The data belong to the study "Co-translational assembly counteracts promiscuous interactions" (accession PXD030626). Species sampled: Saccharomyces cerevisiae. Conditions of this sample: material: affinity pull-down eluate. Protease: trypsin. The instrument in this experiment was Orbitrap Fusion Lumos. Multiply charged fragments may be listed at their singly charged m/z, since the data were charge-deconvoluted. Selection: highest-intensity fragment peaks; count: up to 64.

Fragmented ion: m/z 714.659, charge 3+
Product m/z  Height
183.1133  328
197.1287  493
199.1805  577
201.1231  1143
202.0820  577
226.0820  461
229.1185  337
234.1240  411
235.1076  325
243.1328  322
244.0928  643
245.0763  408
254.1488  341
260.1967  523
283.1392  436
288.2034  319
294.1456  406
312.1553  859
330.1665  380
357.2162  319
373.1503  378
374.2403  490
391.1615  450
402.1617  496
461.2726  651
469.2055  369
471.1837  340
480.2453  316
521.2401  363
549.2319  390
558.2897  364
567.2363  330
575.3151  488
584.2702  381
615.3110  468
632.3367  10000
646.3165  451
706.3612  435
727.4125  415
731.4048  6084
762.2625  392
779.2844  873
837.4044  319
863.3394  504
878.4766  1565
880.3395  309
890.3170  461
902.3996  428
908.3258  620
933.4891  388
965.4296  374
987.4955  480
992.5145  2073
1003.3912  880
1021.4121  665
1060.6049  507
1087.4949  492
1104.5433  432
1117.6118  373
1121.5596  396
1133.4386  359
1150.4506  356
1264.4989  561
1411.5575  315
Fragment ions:
260.1967 → y2 +LK
374.2403 → y3 +N
461.2726 → y4 +S
575.3151 → y5 +N
632.3367 → y6 +G
731.4048 → y7 +V
878.4766 → y8 +F
992.5145 → y9 +N
1121.5596 → y10 +E
402.1617 → b4
549.2319 → b5 +F
779.2844 → b7 +DD
908.3258 → b8 +E
1021.4121 → b9 +L
1150.4506 → b10 +E
1264.4989 → b11 +N
1411.5575 → b12 +F
357.2162 → y3-NH3
558.2897 → y5-NH3
615.3110 → y6-NH3
762.2625 → b7-NH3
890.3170 → b8-H2O
202.0820 → internal SN
226.0820 → internal NE-H2O
243.1328 → internal EL
244.0928 → internal NE
245.0763 → internal DE
373.1503 → internal NEF-H2O
391.1615 → internal NEF
Possible peptides: {"ASNEFDDELENFVGNSNLK": 0.99}
PTMs: none
Calculated monoisotopic mass: 2140.9549 Da
Intensity explained: 67%
Backbone bonds with an ion: 13 of 18
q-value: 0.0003
Protein match: Bud site selection protein 6 (BUD6, P41697)
Location: 741-759
Taxon: Saccharomyces cerevisiae
Observed mass: 2140.955 Da